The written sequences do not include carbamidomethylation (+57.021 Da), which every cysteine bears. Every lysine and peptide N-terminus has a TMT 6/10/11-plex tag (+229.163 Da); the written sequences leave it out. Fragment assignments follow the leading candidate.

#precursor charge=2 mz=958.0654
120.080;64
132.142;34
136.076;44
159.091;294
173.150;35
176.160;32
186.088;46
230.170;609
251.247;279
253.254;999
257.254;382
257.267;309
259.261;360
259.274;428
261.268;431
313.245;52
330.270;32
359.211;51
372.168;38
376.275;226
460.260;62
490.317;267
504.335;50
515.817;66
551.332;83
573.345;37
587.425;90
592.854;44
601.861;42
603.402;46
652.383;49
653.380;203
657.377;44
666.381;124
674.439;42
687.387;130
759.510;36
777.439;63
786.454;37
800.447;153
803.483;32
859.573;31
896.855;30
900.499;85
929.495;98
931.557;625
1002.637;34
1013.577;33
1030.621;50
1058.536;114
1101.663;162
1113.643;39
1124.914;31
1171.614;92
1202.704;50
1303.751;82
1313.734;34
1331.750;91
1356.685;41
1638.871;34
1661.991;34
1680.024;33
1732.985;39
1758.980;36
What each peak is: 230.170 -> intact tag; 359.211 -> b1; 376.275 -> y1; 460.260 -> b2; 490.317 -> y2; 573.345 -> b3; 603.402 -> y3; 674.439 -> y4; 687.387 -> b4; 786.454 -> b5; 803.483 -> y5; 900.499 -> b6; 1013.577 -> b7
Ranked matches:
* ETLNVNIVEALNK (highly likely)
Modified residues: only the fixed ones
Formula: C79[13C]8H149N19[15N]2O26
Error: -1.5 ppm
Source protein: Stomatin-like 2-like protein (AM593_06195, A0A3L5TTK6)
Location: 150-162
Organism: Mytilus galloprovincialis
Precursor neutral mass: 1914.116 Da
Stretches of unproven order: none
Likely co-fragmented peptide: KATGDVATEWGQLEEFYNK, 3+, precursor 958.51. Ions: 653.380 -> y3; 759.510 -> b3; 800.447 -> y4; 929.495 -> y5; 931.557 -> b5; 1058.536 -> y6; 1101.663 -> b7; 1171.614 -> y7; 1331.750 -> b9

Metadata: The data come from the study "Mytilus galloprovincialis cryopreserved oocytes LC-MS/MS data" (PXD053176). The sample was sourced from Mytilus galloprovincialis. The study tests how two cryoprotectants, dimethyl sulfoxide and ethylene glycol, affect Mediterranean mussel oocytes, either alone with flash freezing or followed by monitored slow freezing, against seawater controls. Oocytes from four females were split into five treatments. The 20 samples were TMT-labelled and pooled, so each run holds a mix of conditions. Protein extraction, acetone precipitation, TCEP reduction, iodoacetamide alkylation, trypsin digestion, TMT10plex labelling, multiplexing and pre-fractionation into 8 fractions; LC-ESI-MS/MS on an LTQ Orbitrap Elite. Experimental condition: material: oocytes; multiplexed conditions: seawater control, DMSO 1.5 M, ethylene glycol 1.5 M, each cryoprotectant with flash freezing or monitored slow freezing; fraction: 5. The protein sample was treated with trypsin for digestion. Data were collected on LTQ Orbitrap Elite.